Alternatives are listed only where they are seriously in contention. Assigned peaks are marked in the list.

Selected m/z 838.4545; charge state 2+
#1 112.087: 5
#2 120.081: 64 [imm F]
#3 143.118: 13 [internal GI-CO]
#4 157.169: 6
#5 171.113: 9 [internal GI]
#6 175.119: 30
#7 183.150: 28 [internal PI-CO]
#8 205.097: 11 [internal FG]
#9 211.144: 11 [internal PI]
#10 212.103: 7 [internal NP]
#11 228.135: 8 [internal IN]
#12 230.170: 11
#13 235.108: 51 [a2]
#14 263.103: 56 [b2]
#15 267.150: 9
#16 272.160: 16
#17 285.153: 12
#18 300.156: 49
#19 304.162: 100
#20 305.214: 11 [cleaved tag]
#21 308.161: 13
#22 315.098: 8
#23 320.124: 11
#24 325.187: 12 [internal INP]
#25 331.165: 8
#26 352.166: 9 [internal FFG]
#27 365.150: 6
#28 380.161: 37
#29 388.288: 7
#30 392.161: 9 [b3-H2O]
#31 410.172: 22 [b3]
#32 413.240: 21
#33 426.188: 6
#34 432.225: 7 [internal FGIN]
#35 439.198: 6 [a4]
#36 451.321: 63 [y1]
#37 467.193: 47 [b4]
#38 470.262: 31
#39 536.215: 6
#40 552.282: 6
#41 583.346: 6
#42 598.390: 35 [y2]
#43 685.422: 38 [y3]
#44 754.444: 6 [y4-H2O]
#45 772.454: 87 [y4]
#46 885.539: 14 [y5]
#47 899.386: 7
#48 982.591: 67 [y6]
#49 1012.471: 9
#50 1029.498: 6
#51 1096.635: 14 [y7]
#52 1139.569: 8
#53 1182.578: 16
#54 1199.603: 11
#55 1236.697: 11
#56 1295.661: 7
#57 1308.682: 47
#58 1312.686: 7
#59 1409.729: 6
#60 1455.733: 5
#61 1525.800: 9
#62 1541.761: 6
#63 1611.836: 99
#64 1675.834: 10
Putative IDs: {"DFFGINPISSFK[TMTpro]": "99%"}
Modified residues: a TMTpro tag on K12
Elemental formula: C74[13C]7H119N15[15N]2O21
Theoretical neutral mass: 1674.8942 Da
Mass error: +0.1 ppm
Explained intensity: 51%
Backbone bonds with an ion: 10 of 11
Protein: Sarcalumenin (SRL, Q86TD4)
Location: 403-414
Species: Homo sapiens
Measured neutral mass: 1674.894 Da

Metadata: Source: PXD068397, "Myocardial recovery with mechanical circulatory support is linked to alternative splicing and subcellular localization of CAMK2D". Organism(s): Homo sapiens. The proteins had been digested by trypsin. Spectrometer: Q Exactive HF-X. The software merged each recognised isotope cluster into one peak at charge 1.